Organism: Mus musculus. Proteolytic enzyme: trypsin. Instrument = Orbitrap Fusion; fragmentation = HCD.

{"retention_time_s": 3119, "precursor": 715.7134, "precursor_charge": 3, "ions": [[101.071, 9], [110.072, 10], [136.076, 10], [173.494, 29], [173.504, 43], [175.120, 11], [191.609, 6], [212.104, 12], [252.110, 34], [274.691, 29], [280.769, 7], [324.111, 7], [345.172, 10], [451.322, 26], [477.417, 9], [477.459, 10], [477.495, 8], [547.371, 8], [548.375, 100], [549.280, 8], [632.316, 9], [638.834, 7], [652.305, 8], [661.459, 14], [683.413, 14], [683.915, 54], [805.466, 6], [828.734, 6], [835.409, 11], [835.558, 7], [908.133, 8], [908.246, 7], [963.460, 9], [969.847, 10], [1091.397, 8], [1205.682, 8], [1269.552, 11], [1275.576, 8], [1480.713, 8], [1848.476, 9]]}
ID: HNPTVTGQQEQTYLPK[+304.2071]
Match confidence: very likely
Mass error: -0.1 ppm
Cleavages seen: 7 of 15
Protein: La-related protein 4 (Larp4, Q8BWW4)
Location: 408-423
Residues whose order the peaks leave open: H1-N2, P3-V5, T6-Q8, E10-Y13
Annotation:
101.071,Q immonium
110.072,H immonium
136.076,Y immonium
212.104,internal NP
252.110,b2
274.691,y2++
345.172,b7-H2O++
451.322,y1
548.375,y2
549.280,b5
632.316,b6-H2O
652.305,b12-H2O++
661.459,y3
835.409,b8
963.460,b9